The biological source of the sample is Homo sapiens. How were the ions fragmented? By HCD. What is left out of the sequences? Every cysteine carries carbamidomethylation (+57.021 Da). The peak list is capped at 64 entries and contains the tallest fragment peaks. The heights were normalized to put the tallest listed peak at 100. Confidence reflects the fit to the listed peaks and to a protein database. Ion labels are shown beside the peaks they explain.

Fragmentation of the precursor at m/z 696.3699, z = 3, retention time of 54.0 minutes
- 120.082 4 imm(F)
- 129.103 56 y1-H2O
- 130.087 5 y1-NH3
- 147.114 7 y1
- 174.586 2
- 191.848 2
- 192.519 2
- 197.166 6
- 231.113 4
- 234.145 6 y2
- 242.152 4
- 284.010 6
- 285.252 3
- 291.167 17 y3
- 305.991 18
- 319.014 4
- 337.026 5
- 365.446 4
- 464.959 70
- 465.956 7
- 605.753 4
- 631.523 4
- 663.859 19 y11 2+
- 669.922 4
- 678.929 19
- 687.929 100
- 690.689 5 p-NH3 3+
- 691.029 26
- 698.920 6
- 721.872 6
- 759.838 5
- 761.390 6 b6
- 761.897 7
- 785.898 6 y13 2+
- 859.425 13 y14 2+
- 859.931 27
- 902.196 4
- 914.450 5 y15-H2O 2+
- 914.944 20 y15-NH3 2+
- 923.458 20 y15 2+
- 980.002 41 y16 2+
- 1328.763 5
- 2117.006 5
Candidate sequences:
* KLQFEDFIDRVEYLGSK (confident)
PTMs: none
Elemental formula: C96H147N23O29
Monoisotopic mass: 2086.0735 Da
Mass error: +6.9 ppm
Explained intensity: 39%
Precursor neutral mass: 2086.088 Da
Order not fixed by the main ion series: E5-D6, F7-L14